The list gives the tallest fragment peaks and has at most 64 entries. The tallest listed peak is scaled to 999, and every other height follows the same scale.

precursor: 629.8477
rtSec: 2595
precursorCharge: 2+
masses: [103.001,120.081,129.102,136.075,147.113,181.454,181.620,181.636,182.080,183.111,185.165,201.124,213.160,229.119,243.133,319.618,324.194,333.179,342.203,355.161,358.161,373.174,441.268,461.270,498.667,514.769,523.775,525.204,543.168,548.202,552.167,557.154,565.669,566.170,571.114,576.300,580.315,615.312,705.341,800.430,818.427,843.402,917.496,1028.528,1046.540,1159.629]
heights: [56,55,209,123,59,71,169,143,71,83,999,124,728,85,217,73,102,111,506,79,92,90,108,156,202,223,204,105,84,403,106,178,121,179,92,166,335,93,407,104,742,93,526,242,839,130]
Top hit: VLEVLEDKEGK (0.99)
Formula: C55H95N13O20; Calculated mass: 1257.6816 Da; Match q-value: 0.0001; Precursor neutral mass: 1257.681 Da
Ion assignments: 129.10 [y1-H2O], 147.11 [y1], 185.17 [a2], 201.12 [int(EV-CO)], 213.16 [b2], 229.12 [int(EV)], 243.13 [int(LE)], 324.19 [b3-H2O], 333.18 [y3], 342.20 [b3], 355.16 [int(EDK-H2O)], 358.16 [int(LED)], 373.17 [int(EDK)], 441.27 [b4], 461.27 [y4], 514.77 [y9-H2O^2+], 523.78 [y9^2+], 576.30 [y5], 580.32 [y10^2+], 705.34 [y6], 818.43 [y7], 917.50 [y8], 1028.53 [y9-H2O], 1046.54 [y9], 1159.63 [y10]

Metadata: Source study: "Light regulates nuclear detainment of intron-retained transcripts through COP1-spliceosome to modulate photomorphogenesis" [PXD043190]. The sample was prepared from Arabidopsis thaliana. For digestion, trypsin was used. Spectra were acquired by HCD fragmentation; the instrument was Orbitrap Fusion.